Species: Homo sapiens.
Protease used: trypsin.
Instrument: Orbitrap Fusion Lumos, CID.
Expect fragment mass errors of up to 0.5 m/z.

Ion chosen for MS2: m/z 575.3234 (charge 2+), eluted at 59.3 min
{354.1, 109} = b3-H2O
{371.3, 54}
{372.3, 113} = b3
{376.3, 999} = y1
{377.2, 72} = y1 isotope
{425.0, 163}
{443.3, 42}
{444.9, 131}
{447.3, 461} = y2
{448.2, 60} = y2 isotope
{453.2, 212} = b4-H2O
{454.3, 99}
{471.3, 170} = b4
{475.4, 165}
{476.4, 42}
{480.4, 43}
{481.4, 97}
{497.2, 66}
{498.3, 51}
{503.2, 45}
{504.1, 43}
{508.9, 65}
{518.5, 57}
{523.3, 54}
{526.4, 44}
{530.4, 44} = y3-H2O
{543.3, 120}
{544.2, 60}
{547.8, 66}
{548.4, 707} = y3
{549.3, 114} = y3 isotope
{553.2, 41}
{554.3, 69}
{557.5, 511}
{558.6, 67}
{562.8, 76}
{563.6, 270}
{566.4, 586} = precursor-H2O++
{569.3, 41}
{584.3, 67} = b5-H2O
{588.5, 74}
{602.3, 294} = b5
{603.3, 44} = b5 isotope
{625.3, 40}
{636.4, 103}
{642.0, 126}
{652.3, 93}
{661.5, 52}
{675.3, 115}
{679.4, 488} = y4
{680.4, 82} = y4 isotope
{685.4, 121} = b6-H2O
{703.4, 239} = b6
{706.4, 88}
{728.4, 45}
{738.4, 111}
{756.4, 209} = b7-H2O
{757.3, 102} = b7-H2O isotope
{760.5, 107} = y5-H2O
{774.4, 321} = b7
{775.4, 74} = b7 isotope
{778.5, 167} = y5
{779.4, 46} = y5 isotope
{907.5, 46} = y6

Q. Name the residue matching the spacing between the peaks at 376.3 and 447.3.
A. Here the gap is 71.0, a match for alanine (A) with its residue mass of 71.0.

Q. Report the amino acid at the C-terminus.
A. K (lysine).

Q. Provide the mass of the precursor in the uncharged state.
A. 1148.632 Da, which is the difference m/z − 1.00728 multiplied by 2.

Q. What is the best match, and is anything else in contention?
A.
1. ELEVMTAK(tmt) | 99%

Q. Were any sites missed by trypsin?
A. Zero.

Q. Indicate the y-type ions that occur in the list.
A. y1, y2, y3, y4, y5 and y6.

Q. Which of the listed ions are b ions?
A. b3, b4, b5, b6 and b7.

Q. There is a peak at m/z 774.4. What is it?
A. m/z 774.4 is assigned as b7, that is, the first 7 residues (ELEVMTA), charge 1+.